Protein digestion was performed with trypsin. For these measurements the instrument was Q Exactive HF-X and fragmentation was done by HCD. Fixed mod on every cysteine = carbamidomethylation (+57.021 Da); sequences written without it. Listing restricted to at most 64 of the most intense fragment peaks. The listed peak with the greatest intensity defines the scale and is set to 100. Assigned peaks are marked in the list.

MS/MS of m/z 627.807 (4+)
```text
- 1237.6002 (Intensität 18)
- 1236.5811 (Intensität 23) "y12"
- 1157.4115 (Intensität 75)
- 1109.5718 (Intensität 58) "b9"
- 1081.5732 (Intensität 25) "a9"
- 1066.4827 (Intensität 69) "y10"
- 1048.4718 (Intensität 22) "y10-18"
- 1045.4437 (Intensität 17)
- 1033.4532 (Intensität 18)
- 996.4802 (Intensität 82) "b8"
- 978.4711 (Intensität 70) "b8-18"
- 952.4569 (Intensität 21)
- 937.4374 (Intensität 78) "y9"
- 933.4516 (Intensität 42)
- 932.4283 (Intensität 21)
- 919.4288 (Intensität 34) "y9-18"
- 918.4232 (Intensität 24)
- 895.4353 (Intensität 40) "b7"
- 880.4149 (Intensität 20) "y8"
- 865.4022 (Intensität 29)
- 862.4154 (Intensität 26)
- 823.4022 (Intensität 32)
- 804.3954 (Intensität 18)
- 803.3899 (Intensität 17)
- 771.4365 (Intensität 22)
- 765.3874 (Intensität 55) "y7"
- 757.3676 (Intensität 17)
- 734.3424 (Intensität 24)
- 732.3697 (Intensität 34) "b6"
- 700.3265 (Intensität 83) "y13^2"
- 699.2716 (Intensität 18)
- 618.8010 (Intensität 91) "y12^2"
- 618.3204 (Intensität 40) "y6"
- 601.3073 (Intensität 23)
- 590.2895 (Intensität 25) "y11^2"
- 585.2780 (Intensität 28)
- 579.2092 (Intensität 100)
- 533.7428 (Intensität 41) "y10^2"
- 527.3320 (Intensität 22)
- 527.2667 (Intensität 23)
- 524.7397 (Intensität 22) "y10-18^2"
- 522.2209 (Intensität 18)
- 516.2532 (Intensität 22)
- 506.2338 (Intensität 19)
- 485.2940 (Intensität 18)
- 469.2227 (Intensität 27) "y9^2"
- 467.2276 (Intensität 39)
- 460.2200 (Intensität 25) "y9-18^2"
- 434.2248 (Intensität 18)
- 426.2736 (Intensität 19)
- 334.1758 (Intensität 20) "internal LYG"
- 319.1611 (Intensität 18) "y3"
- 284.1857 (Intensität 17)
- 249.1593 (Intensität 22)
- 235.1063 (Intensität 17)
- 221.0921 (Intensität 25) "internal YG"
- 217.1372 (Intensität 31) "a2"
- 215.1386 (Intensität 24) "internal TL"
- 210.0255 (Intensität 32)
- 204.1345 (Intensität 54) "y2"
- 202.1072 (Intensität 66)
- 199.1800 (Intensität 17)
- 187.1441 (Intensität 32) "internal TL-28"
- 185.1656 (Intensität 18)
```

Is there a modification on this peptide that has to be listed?
Modifications to report: none.

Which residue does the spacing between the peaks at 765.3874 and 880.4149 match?
Measured gap 115.0275 versus residue mass 115.0269: a match to aspartate (D).

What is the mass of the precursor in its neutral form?
2507.199 Da, i.e. (m/z − 1.00728) × 4.

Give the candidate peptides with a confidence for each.
LMTRETYTLYGIEGDFGNKDGK, probability 0.99

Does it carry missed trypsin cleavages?
2, namely after R4 and K19.

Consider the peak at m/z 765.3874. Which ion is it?
Peak m/z 765.3874 -> y7: the last 7 residues (FGNKDGK), charge 1+.

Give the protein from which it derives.
Manganese stabilising protein (PsbO, D8LG03), residues 148 to 169.